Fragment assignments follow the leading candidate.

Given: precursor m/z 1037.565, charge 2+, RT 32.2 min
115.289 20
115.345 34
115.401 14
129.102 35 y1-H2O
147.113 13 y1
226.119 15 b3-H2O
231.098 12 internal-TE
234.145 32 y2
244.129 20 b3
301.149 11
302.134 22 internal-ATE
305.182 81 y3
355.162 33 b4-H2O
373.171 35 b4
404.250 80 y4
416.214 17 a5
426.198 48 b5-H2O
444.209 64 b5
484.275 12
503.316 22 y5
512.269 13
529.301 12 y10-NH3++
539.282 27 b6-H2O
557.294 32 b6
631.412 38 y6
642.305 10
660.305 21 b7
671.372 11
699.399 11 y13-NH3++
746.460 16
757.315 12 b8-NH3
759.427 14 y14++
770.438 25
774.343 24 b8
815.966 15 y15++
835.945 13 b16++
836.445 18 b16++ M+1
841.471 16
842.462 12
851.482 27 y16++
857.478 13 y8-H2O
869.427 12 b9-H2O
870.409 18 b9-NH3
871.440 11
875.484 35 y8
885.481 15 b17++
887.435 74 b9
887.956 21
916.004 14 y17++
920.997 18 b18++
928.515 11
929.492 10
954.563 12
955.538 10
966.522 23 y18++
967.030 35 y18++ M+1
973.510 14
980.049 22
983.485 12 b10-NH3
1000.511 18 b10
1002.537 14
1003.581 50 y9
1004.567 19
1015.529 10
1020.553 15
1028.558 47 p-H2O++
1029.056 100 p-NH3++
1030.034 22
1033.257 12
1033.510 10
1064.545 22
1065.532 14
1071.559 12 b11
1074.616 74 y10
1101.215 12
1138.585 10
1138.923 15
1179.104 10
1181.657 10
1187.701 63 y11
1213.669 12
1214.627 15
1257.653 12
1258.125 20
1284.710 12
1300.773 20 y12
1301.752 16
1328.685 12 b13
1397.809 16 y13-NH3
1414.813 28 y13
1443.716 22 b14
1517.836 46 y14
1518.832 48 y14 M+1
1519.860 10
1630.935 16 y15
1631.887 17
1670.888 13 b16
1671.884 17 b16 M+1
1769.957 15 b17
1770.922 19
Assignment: AATEALCNLLAKEDKVVASK
Confidence: 99%
PTMs: none
Elemental formula: C89H156N24O30S
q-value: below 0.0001
Protein: YlbF family regulator (Amuc_1588, B2ULM1)
Protein positions: 12-31
Stretches of unproven order: none

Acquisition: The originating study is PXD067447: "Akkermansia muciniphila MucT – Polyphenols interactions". Organism: Akkermansia muciniphila ATCC BAA-835. Sample conditions: strain: MucT (ATCC BAA-835); material: cells; medium: basal medium; treatment: vehicle control; time: 21 h. The proteins were cleaved with trypsin. Mass spectrometer Orbitrap Exploris 480, fragmentation HCD.